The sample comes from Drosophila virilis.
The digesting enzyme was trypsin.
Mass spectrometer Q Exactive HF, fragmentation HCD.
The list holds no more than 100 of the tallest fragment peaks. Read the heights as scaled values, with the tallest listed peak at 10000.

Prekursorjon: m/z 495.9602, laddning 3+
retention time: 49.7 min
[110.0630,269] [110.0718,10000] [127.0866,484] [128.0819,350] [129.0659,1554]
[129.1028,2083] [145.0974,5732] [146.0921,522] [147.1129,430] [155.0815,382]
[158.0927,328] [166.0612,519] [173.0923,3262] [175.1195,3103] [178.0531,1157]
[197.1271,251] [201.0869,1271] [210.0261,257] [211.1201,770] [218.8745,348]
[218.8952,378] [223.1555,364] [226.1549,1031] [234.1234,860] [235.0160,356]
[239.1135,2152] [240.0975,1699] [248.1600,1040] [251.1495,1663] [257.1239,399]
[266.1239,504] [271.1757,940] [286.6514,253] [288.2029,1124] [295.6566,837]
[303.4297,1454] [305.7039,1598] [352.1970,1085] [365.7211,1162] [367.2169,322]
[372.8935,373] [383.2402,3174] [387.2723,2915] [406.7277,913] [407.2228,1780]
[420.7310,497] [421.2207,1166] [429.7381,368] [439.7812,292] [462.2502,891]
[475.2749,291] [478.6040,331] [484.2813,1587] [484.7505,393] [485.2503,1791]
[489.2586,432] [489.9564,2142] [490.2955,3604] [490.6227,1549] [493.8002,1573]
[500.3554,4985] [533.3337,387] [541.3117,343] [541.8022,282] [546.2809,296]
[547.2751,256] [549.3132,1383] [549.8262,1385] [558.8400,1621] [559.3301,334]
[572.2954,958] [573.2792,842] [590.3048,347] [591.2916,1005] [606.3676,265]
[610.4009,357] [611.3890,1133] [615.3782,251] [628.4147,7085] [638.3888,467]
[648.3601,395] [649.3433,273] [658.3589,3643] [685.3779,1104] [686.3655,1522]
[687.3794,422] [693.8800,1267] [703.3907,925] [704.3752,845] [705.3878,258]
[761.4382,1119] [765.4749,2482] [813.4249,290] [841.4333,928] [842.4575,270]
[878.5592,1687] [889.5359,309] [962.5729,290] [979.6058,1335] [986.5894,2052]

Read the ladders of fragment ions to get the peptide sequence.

The precursor at m/z 495.9602, charge 3+, has a neutral mass of 1484.859 Da.

y series read C-terminus first; origin at water plus a proton (19.018):
y1 175.1195: +156.1017 = R
y2 288.2029: +113.0834 = L/I
y3 387.2723: +99.0694 = V
y4 500.3554: +113.0831 = L/I
y5 628.4147: +128.0593 = Q
y6 765.4749: +137.0602 = H
y7 878.5592: +113.0843 = L/I
y8 979.6058: +101.0466 = T
Difference between MH+ and the last y ion: 506.26 = a stretch that the mass alone does not identify

What the steps support is [506.26 Da]TLHQLVLR; they leave the rest open. I and L are not distinguished.

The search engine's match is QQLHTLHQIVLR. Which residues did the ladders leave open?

QQLH accounts for the 506.26 gap (calc. 506.260).
Its calculated mass is 1484.858 Da, and the precursor gives 1484.859.

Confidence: 99%
Matched peaks: {"110.07": "imm(H)", "158.09": "y1-NH3", "175.12": "y1", "223.16": "LH-CO internal", "239.11": "b2-H2O", "240.10": "b2-NH3", "251.15": "LH internal", "257.12": "b2", "266.12": "HQ internal", "271.18": "y2-NH3", "288.20": "y2", "295.66": "b5-H2O^2", "352.20": "b3-H2O", "372.89": "y9^3", "383.24": "y6^2", "387.27": "y3", "420.73": "b7-H2O^2", "421.22": "b7-NH3^2", "439.78": "y7^2", "485.25": "b8-NH3^2", "489.26": "b4-H2O", "489.96": "precursor-H2O^3", "490.30": "precursor-H2O^3 isotope", "500.36": "y4", "549.83": "y9-H2O^2", "558.84": "y9^2", "590.30": "b5-H2O", "591.29": "b5-NH3", "606.37": "y10-H2O^2", "611.39": "y5-NH3", "615.38": "y10^2", "628.41": "y5", "703.39": "b6-H2O", "704.38": "b6-NH3", "765.47": "y6", "841.43": "b7-NH3", "878.56": "y7", "962.57": "y8-NH3", "979.61": "y8"}
Apparently also in the isolation window: TAAEEPKLDLATTK (3+, m/z 496.60): y1 147.11, b2 173.09, y2 248.16, y5 533.33, y6 648.36, y7 761.44, y8 889.54, y9 986.59